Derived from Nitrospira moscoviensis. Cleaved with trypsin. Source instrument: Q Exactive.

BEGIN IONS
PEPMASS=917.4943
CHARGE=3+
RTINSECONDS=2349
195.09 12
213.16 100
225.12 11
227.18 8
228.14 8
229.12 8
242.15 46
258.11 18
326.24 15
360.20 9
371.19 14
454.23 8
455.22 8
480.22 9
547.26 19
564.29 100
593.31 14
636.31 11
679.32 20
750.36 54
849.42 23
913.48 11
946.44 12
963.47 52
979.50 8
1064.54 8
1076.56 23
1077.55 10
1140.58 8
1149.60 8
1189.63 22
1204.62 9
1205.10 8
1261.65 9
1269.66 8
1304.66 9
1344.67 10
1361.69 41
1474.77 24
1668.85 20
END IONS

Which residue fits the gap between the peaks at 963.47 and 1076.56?
The two peaks differ by 113.09; this matches leucine or isoleucine (L/I), residue mass 113.08.

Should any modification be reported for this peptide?
No, none.

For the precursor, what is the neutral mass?
Evaluating 3 × (m/z − 1.00728) gives 2749.461 Da.

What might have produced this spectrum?
VILQETLEGVGHLGDLINVADGFARN [almost certain]

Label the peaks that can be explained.
195.09 is internal-GH; 213.16 is b2; 227.18 is internal-IL; 228.14 is internal-IN; 229.12 is internal-DL; 242.15 is internal-LQ; 258.11 is internal-QE; 326.24 is b3; 360.20 is y3; 371.19 is internal-LQE; 547.26 is y5-NH3; 564.29 is y5; 679.32 is y6; 750.36 is y7; 849.42 is y8; 946.44 is y9-NH3; 963.47 is y9; 1076.56 is y10; 1140.58 is y22-NH3++; 1189.63 is y11; 1269.66 is y24++; 1304.66 is y12; 1344.67 is y13-NH3; 1361.69 is y13; 1474.77 is y14; 1668.85 is y16